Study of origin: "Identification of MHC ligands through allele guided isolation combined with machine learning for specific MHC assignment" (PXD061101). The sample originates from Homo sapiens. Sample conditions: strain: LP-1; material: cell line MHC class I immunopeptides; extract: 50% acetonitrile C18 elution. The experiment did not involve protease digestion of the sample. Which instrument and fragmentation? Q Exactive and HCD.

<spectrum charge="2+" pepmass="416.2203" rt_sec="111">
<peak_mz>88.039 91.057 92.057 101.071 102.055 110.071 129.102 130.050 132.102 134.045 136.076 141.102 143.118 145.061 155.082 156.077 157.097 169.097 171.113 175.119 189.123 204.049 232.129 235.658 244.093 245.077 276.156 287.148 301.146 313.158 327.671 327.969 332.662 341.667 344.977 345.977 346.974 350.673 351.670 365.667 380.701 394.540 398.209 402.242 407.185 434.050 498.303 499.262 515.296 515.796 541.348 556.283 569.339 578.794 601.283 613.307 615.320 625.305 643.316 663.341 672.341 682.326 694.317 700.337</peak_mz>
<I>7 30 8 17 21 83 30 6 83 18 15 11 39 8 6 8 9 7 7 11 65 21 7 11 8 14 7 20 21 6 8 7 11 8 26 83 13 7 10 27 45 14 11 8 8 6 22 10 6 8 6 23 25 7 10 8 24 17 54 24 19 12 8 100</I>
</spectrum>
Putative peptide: QDRVGSGL, moderate, 65%; or SPRASGSGL, very low, 20%; or another sequence or form, very low, 15%
More than one sequence is compatible with the scan.
Neutral mass: 830.426 Da
Peak annotations for the leading candidate:
mz,ion
88.039,Imm-D
101.071,a1
132.102,y1
171.113,y2-H2O
189.123,y2
244.093,b2
276.156,y3
313.158,b6-H2O++
341.667,b7-H2O++
350.673,b7++
499.262,b4
556.283,b5
615.320,a6
625.305,b6-H2O
643.316,b6
672.341,a7
682.326,b7-H2O
700.337,b7